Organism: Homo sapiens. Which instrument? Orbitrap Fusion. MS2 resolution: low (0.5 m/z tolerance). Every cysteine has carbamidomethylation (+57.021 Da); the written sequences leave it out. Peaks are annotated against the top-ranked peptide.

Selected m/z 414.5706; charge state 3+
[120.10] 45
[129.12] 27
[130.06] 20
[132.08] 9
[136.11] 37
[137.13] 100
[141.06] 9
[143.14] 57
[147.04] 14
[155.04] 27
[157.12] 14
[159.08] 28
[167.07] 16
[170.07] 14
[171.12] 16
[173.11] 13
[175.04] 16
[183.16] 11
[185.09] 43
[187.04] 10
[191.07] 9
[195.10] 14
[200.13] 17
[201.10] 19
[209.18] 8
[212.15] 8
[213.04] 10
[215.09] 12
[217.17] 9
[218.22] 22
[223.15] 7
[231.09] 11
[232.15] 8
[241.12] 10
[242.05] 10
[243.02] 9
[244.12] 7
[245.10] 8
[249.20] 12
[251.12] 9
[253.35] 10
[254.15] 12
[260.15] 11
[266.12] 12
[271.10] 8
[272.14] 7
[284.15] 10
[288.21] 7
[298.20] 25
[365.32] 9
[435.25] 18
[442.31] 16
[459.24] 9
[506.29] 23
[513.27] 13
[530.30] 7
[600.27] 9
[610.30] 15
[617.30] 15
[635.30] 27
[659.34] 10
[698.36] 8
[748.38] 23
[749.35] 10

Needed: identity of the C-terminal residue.
Arginine, i.e. R.

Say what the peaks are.
- y1-H2O, 167.07
- y1, 185.09
- y3(2+), 218.22
- a2, 231.09
- y2, 298.20
- y3, 435.25
- y4, 506.29
- y5, 635.30
- y6, 748.38
- y6 iso1, 749.35

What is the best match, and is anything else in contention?
#1 EEVK[+8.0142]LEAHIR[+10.0083], probability 0.99